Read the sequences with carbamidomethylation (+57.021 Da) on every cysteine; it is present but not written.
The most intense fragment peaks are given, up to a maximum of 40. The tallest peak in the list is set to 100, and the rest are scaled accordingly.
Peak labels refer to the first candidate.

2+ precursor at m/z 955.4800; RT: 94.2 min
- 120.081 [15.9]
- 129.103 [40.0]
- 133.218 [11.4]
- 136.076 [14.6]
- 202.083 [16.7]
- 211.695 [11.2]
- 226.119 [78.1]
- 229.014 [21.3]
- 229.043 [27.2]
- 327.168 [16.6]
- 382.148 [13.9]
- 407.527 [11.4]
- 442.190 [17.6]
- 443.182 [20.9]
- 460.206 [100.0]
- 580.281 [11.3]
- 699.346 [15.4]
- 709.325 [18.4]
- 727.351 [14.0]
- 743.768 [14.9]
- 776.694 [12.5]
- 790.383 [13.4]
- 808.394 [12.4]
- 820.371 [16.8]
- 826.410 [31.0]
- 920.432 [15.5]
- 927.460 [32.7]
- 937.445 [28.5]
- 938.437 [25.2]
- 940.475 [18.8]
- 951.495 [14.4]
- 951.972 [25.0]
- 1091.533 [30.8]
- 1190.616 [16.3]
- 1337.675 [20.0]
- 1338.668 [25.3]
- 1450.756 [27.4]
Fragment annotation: 460.21 [y4+] | 1091.53 [b10+] | 1190.62 [b11+ +V] | 1337.68 [b12+ +F] | 1450.76 [b13+ +L] | 442.19 [y4-H2O+] | 443.18 [y4-NH3+] | 327.17 [internal PQT] | 120.08 [Imm-F] | 1338.67 [b12+ 13C]
Candidate sequences:
- KAQGFTEDTIVFLPQTD - 0.90
Chemical formula: C86H132N20O29; Calculated mass: 1908.9469 Da; Cleavages seen: 4 of 16; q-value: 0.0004; Protein match: Prostaglandin-H2 D-isomerase (PTGDS, P41222); Order not fixed by the main ion series: K1-I10, P14-D17

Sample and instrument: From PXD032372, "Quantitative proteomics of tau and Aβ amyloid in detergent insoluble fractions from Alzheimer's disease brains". The sample originates from Homo sapiens. Recorded for this sample: material: frontal cortex; clinical group: Alzheimer's disease. Proteolytic enzyme: Lys-N. Instrument: Orbitrap Eclipse; fragmentation: HCD.